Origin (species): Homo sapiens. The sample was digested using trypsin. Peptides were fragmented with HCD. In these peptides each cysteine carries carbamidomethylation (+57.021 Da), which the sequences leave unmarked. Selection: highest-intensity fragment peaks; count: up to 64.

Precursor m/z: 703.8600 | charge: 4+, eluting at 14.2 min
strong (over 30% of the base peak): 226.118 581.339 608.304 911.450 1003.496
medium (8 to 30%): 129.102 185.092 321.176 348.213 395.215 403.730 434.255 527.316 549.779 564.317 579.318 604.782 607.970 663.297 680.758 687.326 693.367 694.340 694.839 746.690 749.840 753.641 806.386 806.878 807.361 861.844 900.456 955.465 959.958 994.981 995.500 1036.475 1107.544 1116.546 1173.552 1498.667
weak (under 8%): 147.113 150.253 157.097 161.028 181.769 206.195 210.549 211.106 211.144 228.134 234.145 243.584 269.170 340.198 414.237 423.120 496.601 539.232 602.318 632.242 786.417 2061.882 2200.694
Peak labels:
147.113  y1
234.145  y2
321.176  y3
434.255  y4
807.361  y7
1036.475  y9
1173.552  y10
1498.667  y13
749.840  y13^2
806.386  y14^2
911.450  y16^2
607.970  y16^3
1003.496  y18^2
228.134  b2
581.339  b5
403.730  b7^2
129.102  y1-18
994.981  y18-17^2
1107.544  y20-17^2
211.106  b2-17
564.317  b5-17
395.215  b7-17^2
157.097  int. PS-28
185.092  int. PS
211.144  int. PL
226.118  int. PQ
340.198  int. NKP
608.304  y16^3+i
Best hit: LNKPQPQPSPLLSTHHTQEEDISSK isolated at M+1 (65%); else LNKPQPQ[Deamidated]PSPLLSTHHTQEEDISSK (25%)
Either deamidation, or the instrument picked a heavier isotope.
Protein match: DNA excision repair protein ERCC-6-like (ERCC6L, Q2NKX8); Position in protein: 747-771; Species: Homo sapiens; Neutral mass: 2811.411 Da (M+1 peak)